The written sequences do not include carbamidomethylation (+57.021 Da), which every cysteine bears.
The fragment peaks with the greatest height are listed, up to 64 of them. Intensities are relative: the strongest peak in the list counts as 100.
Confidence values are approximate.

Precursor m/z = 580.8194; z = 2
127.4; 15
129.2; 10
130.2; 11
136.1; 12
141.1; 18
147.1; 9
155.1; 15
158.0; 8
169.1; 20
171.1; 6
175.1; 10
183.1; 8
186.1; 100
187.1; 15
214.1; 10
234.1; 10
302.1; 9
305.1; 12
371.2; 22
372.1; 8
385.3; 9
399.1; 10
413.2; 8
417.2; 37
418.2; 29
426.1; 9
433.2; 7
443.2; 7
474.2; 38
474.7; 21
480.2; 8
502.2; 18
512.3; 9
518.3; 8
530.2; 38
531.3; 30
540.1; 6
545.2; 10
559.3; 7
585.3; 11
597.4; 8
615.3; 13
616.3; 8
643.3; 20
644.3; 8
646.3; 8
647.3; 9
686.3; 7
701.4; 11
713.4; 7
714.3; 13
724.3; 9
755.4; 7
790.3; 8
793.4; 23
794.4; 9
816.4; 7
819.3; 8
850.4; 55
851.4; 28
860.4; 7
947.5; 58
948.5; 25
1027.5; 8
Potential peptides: {"NVPGFDLIASK": 0.99}
Modified residues: none | Molecular formula: C53H85N13O16 | Theoretical neutral mass: 1159.6237 Da | Protein: Peptidase M48, Ste24p (Tery_0762, Q117Y5) | Protein positions: 26-36 | Species: Trichodesmium erythraeum | Residues whose order the peaks leave open: N1-V2
Marked peaks:
186.1 → a2
947.5 → y9
850.4 → y8
474.2 → y9++
531.3 → y5
418.2 → y4
851.4 → y8 iso1
948.5 → y9 iso1
793.4 → y7
305.1 → y3
214.1 → b2
234.1 → y2
794.4 → y7 iso1
147.1 → y1
646.3 → y6

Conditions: Material from Trichodesmium erythraeum IMS101 was analysed. Sample details: strain: IMS101. Protein digestion was performed with trypsin. The mass spectrometer used for acquisition was Orbitrap Fusion. Fragment masses are of low resolution, good to about 0.5 m/z.